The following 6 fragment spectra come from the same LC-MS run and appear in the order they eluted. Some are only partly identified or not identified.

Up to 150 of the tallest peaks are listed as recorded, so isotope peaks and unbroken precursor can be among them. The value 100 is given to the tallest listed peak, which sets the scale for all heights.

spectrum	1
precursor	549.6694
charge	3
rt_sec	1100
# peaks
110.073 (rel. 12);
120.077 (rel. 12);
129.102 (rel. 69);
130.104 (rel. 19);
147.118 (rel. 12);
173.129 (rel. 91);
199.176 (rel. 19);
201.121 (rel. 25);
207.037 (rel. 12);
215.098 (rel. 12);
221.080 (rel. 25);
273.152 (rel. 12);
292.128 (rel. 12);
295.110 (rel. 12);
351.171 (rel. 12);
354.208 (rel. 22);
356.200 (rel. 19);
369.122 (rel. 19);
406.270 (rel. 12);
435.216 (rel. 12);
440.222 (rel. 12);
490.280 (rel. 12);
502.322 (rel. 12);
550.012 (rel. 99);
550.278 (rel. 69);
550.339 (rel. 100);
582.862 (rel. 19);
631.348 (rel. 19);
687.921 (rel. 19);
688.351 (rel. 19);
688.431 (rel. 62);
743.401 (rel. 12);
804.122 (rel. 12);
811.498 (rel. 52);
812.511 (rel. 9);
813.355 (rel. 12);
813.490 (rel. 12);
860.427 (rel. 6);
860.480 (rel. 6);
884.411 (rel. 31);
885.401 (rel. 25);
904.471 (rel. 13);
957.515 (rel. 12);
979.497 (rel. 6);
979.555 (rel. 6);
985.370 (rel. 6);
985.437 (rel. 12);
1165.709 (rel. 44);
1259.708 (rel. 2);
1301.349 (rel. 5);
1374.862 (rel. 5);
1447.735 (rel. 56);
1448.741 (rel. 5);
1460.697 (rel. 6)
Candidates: {"GSKPLPGAKPALELLR": "weak, 60%"}
Peak identities:
m/z 811.498: y7
m/z 582.862: y11++
m/z 687.921: y13++
m/z 273.152: b3
m/z 1374.862: y13

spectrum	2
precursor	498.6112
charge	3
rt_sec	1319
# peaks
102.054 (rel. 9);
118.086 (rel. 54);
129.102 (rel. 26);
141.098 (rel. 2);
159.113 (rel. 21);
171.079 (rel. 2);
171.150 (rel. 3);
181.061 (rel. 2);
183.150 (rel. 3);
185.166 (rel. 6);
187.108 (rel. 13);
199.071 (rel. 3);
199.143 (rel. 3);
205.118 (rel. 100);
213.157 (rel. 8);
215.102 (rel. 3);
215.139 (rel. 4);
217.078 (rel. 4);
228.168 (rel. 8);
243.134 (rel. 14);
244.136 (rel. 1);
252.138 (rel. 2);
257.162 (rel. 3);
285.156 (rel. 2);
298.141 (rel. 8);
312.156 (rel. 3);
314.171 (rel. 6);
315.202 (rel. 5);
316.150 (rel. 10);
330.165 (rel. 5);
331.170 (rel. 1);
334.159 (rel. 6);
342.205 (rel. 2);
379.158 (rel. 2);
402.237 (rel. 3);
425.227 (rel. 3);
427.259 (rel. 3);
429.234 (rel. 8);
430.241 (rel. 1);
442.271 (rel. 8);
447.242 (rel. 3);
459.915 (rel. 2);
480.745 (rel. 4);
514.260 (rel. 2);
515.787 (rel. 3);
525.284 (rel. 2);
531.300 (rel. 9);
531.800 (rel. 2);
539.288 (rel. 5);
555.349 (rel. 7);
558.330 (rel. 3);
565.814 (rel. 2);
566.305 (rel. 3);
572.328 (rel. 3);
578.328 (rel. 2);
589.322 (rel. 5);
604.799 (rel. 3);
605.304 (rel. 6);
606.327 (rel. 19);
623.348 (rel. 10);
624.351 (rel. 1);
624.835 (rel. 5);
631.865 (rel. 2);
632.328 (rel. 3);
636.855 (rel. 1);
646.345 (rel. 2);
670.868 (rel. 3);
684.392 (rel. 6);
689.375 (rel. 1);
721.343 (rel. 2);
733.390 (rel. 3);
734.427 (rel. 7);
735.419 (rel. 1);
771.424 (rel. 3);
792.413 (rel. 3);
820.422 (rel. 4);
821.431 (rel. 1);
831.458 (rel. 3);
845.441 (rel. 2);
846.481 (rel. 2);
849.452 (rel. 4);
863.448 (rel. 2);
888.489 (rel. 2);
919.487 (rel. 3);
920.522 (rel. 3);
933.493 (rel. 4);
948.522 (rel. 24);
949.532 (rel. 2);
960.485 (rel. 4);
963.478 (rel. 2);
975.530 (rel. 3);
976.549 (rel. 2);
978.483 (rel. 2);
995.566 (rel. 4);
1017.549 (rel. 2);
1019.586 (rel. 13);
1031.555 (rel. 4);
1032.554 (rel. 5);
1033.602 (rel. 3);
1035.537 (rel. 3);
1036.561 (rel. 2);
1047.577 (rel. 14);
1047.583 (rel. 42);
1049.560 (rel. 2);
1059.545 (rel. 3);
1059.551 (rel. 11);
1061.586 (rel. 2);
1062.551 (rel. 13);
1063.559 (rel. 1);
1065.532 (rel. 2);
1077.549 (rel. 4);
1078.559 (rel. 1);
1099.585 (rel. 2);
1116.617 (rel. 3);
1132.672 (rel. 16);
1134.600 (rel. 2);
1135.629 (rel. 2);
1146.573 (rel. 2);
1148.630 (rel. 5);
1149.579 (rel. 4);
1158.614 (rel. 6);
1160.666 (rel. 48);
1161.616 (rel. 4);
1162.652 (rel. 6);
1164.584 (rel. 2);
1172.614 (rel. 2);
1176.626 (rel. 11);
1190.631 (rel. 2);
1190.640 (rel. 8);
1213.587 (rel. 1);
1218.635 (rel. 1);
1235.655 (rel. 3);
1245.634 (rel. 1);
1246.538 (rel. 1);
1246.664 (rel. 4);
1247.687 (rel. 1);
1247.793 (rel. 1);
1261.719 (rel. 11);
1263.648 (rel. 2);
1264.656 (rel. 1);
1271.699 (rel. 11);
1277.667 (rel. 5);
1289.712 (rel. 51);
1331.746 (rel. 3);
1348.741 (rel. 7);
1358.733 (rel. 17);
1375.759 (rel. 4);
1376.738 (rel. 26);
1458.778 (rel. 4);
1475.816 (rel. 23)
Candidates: {"KVSSGFKDVVLESV": "very strong, 99%"}
Peak identities:
m/z 205.118: y2
m/z 118.086: y1
m/z 1289.712: b12
m/z 1160.666: b11
m/z 1047.583: b10
m/z 1376.738: b13
m/z 948.522: b9
m/z 606.327: b6
m/z 1358.733: b13-H2O
m/z 1132.672: a11
m/z 243.134: internal-LE
m/z 187.108: y2-H2O
m/z 1019.586: a10
m/z 1261.719: a12
m/z 1271.699: b12-H2O
m/z 316.150: y3-H2O
m/z 102.054: imm(E)
m/z 228.168: b2
m/z 429.234: y4-H2O
m/z 734.427: b7
m/z 1348.741: a13
m/z 314.171: internal-DVV
m/z 334.159: y3
m/z 315.202: b3
m/z 330.165: internal-LES
m/z 624.835: y12-H2O++
m/z 849.452: b8
m/z 1161.616: y11-H2O
m/z 215.139: internal-LE-CO
m/z 515.787: b10-NH3++
m/z 199.143: internal-VV
m/z 312.156: internal-LES-H2O
m/z 572.328: b11-NH3++
m/z 425.227: b8++
m/z 427.259: internal-DVVL
m/z 215.102: internal-DV
m/z 447.242: y4
m/z 171.150: internal-VV-CO
m/z 402.237: b4
m/z 920.522: a9
m/z 578.328: a6
m/z 888.489: y8
m/z 379.158: internal-SSGF
m/z 949.532: b9 iso1
m/z 1017.549: y9-H2O
m/z 342.205: internal-VLE
m/z 331.170: internal-LES iso1
m/z 244.136: internal-LE iso1
m/z 636.855: b12-NH3++
m/z 430.241: y4-H2O iso1

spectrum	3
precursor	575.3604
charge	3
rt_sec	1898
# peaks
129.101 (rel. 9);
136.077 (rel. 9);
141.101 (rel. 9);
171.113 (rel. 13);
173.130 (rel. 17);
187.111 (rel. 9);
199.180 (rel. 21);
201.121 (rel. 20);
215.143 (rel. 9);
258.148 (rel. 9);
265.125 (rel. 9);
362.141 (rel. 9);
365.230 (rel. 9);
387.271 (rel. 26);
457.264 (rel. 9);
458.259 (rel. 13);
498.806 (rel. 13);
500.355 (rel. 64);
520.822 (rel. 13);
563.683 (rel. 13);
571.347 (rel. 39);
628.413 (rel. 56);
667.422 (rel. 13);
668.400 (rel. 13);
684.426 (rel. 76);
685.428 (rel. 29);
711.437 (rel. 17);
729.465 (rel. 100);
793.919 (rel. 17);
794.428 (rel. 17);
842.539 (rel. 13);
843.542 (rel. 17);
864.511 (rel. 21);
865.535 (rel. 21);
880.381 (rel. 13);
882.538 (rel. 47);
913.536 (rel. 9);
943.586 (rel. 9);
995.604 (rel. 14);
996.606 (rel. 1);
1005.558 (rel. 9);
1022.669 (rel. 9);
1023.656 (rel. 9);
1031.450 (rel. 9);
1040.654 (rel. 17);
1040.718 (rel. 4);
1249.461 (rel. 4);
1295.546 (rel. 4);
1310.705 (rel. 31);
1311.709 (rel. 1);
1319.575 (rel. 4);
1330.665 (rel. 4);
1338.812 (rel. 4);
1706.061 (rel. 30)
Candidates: {"TVKEILPTLTQIIVR": "very strong, 99%"}
Peak identities:
m/z 729.465: y6
m/z 684.426: b6
m/z 500.355: y4
m/z 628.413: y5
m/z 882.538: b8
m/z 571.347: b5
m/z 685.428: b6 iso1
m/z 387.271: y3
m/z 864.511: b8-H2O
m/z 201.121: b2
m/z 173.130: a2
m/z 711.437: y6-H2O
m/z 1040.654: y9
m/z 995.604: b9
m/z 458.259: b4
m/z 520.822: y9++
m/z 842.539: y7
m/z 365.230: y6++
m/z 943.586: y8
m/z 996.606: b9 iso1

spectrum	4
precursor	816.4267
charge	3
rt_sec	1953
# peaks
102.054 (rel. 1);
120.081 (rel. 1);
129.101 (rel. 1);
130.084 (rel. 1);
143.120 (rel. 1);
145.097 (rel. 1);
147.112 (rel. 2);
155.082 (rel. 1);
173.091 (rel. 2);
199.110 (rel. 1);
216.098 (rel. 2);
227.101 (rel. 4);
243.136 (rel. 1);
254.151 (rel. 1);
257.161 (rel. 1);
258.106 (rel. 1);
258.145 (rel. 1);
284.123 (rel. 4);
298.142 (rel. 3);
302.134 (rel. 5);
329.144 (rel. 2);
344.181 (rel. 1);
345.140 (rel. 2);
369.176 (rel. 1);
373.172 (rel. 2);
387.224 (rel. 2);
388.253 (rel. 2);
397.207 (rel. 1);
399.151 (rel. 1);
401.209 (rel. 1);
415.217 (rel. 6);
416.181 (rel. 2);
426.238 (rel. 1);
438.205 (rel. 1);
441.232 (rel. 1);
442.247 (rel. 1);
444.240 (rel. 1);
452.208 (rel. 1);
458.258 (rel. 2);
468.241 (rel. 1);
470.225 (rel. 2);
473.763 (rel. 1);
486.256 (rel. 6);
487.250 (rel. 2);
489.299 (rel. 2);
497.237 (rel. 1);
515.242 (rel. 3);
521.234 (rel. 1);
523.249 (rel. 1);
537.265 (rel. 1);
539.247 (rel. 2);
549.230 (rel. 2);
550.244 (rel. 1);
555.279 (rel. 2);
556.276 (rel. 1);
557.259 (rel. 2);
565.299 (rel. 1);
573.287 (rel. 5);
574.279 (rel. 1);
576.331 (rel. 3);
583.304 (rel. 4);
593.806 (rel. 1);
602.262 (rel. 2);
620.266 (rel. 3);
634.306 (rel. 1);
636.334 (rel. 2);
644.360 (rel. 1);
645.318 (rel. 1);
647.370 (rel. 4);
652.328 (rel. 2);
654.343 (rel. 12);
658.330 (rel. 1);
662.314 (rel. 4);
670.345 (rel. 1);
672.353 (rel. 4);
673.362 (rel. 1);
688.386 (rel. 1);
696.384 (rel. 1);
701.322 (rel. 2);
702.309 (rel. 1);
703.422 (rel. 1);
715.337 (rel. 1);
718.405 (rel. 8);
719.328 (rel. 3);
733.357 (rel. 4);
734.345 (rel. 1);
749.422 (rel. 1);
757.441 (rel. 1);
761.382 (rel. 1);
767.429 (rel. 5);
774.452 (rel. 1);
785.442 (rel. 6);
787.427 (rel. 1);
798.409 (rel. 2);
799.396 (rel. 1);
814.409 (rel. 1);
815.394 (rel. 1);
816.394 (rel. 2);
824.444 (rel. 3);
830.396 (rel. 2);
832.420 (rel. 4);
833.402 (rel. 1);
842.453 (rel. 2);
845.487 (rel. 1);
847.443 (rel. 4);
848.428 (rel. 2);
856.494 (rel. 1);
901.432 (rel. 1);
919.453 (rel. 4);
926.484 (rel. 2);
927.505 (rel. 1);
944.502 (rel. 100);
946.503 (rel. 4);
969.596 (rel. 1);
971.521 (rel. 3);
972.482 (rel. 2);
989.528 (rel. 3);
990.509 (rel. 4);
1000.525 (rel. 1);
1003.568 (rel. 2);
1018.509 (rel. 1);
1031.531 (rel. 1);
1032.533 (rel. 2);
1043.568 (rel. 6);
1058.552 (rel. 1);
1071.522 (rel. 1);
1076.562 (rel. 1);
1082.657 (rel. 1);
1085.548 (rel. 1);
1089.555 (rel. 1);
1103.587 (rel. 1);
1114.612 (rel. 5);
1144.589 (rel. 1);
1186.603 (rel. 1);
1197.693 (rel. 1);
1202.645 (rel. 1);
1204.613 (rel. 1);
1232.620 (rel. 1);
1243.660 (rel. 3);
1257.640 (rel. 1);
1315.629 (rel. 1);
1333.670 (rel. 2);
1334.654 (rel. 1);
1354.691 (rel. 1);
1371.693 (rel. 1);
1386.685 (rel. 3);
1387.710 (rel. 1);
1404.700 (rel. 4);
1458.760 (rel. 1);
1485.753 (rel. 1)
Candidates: {"ATEIASVLGFSQEAVPEAASTIQK": "very strong, 99%"}
Peak identities:
m/z 944.502: y9
m/z 654.343: b7-H2O
m/z 718.405: y7
m/z 1043.568: y10
m/z 785.442: b8
m/z 415.217: b4
m/z 486.256: b5
m/z 1114.612: y11
m/z 767.429: b8-H2O
m/z 302.134: b3
m/z 573.287: b6
m/z 284.123: b3-H2O
m/z 227.101: internal-PE
m/z 1404.700: b14
m/z 847.443: y8
m/z 647.370: y6
m/z 672.353: b7
m/z 576.331: y5
m/z 824.444: b9-H2O
m/z 1243.660: y12
m/z 1386.685: b14-H2O
m/z 989.528: b10
m/z 971.521: b10-H2O
m/z 1333.670: b13
m/z 489.299: y4
m/z 458.258: a5
m/z 387.224: a4
m/z 842.453: b9
m/z 173.091: b2
m/z 216.098: internal-SQ
m/z 926.484: y9-H2O
m/z 555.279: b6-H2O
m/z 345.140: internal-SQE
m/z 329.144: internal-QEA
m/z 388.253: y3
m/z 557.259: internal-PEAAST
m/z 147.112: y1
m/z 120.081: imm(F)
m/z 129.101: y1-H2O
m/z 369.176: internal-PEAA
m/z 155.082: b2-H2O
m/z 468.241: b5-H2O
m/z 644.360: a7
m/z 145.097: a2
m/z 258.145: y2-NH3
m/z 757.441: a8
m/z 1458.760: y14
m/z 1354.691: y13-NH3
m/z 397.207: b4-H2O
m/z 1204.613: b12
m/z 102.054: imm(E)
m/z 130.084: y1-NH3
m/z 258.106: internal-QE
m/z 1058.552: b11-H2O
m/z 344.181: internal-TEI
m/z 1076.562: b11
m/z 1315.629: b13-H2O
m/z 1485.753: b15-H2O
m/z 673.362: b7 iso1
m/z 257.161: y2-H2O
m/z 1186.603: b12-H2O
m/z 1371.693: y13

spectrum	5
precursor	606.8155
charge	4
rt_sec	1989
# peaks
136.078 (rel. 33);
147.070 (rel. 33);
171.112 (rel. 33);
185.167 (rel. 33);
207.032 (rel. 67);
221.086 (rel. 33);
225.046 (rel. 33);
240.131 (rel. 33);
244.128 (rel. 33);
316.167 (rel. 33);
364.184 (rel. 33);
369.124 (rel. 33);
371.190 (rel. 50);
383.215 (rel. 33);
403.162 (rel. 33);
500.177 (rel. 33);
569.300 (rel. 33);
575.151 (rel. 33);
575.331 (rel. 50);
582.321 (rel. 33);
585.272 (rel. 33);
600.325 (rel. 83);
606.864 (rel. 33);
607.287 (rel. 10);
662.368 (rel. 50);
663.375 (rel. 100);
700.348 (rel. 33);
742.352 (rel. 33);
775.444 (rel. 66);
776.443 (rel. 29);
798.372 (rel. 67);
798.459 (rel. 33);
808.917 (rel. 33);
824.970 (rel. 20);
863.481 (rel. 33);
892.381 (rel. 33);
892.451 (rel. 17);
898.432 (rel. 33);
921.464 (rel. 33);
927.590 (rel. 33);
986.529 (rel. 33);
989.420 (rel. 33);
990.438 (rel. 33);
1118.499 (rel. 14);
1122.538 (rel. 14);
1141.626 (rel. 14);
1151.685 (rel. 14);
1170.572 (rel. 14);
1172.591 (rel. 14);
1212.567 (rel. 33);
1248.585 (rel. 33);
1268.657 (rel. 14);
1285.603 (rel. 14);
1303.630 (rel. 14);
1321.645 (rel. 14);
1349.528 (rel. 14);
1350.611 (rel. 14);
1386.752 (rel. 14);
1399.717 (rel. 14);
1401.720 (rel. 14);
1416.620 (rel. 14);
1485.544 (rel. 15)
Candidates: {"TKDVGVVSAEDALNYSLSGVMLR": "strong, 90%"}
Peak identities:
m/z 600.325: b6
m/z 775.444: y7
m/z 371.190: internal-DVGV
m/z 575.331: y5
m/z 662.368: y6
m/z 136.078: imm(Y)
m/z 244.128: internal-SGV
m/z 364.184: internal-YSL
m/z 582.321: b6-H2O
m/z 700.348: b14++
m/z 986.529: b10
m/z 776.443: y7 iso1
m/z 1172.591: b12
m/z 1268.657: b13-NH3
m/z 1399.717: b14

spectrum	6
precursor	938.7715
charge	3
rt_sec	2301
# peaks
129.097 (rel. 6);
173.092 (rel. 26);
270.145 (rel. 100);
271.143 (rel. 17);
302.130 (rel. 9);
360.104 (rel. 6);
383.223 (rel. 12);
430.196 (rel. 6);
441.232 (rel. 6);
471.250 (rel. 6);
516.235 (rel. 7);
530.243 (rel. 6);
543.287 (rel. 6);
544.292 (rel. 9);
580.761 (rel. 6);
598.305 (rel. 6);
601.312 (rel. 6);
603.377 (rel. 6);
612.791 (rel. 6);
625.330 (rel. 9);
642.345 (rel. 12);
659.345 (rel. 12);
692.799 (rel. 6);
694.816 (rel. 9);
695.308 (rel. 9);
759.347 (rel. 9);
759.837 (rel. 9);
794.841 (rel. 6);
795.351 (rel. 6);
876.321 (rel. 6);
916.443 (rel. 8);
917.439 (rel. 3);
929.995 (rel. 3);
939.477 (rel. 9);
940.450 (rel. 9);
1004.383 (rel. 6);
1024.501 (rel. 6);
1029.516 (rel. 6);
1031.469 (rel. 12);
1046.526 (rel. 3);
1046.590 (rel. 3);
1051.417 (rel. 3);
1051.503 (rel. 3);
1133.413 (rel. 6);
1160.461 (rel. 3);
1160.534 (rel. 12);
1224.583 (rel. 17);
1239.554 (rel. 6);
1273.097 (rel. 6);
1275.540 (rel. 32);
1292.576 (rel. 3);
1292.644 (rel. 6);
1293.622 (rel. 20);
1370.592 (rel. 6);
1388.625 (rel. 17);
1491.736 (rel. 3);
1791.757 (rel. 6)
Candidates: {"TPLEAFEQDEDLEASDIVDVSQLPPG": "strong, 90%"}
Peak identities:
m/z 270.145: y3
m/z 1275.540: b11
m/z 173.092: y2
m/z 1388.625: b12
m/z 659.345: b6
m/z 1031.469: b9
m/z 916.443: b8
m/z 360.104: internal-DED
m/z 430.196: internal-DVSQ
m/z 441.232: b4
m/z 917.439: b8 iso1

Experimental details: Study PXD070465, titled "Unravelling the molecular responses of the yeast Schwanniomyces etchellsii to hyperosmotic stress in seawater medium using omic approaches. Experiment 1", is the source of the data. The sample: organism: Schwanniomyces etchellsii; strain: CECT 11406; material: yeast cells. Cleavage enzyme: trypsin. Data were collected on TripleTOF 6600+.